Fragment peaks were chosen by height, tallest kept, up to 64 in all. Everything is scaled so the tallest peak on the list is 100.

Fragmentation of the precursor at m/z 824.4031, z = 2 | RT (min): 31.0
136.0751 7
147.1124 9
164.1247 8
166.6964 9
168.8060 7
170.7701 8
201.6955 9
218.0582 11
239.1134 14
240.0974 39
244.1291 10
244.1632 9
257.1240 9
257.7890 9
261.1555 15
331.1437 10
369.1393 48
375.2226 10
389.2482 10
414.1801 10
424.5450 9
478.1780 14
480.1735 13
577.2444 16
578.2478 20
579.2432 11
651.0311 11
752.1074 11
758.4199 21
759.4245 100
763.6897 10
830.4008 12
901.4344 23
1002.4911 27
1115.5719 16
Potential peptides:
1. QQEFLTAYYDKNK (near certain)
Intensity explained: 42%; Bonds covered: 8 of 12; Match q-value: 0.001; Protein match: Candidate beta-glycosidase Glycoside hydrolase family 30 (Fjoh_1563, A5FJM1); Protein positions: 105-117; Protein's organism: Flavobacterium johnsoniae; Order not shown by the fragments: E3-F4, Y8-D10
Peak annotations: 369.1393 b3-NH3, 240.0974 b2-NH3, 1002.4911 y8, 901.4344 y7, 1115.5719 y9, 261.1555 y2, 239.1134 b2-H2O, 830.4008 y6, 244.1291 y2-NH3, 389.2482 y3, 147.1124 y1, 257.1240 b2, 136.0751 Imm-Y

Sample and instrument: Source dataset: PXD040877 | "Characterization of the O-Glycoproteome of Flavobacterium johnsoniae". Sampled organism(s): Flavobacterium johnsoniae UW101. The sample: strain: UW101; extract: SDS-PAGE gel bands, trypsin digest. The peptides result from digestion with trypsin. For these measurements the instrument was Orbitrap Fusion Lumos.